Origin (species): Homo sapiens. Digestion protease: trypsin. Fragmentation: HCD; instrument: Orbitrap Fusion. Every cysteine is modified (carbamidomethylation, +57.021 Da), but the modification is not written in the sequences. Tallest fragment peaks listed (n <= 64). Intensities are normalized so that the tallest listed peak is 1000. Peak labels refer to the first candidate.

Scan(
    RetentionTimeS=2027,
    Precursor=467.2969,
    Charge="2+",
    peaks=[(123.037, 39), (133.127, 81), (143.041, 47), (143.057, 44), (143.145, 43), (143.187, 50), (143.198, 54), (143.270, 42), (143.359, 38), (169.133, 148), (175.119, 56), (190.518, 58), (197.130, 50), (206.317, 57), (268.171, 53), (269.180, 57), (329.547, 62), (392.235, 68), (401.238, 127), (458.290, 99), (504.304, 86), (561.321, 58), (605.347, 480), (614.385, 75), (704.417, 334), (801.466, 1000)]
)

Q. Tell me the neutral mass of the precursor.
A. Evaluating 2 × (m/z − 1.00728) gives 932.579 Da.

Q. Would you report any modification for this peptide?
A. Yes, modified as follows: a SILAC label on K1 and a heavy SILAC label on R8.

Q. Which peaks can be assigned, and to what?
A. internal PV-CO = 169.133, internal PV = 197.130, y2 = 268.171, y7-H2O++ = 392.235, y7++ = 401.238, p-H2O++ = 458.290, y4 = 504.304, y5 = 605.347, y6 = 704.417, y7 = 801.466

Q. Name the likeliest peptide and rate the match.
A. K(+4)PVTVHSR(+6) - firm

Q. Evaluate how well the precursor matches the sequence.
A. The deviation from the calculated m/z of 467.2973 is -0.9 ppm.

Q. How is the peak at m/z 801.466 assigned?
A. You are looking at y7 at m/z 801.466, which corresponds to the last 7 residues (PVTVHSR), charge 1+.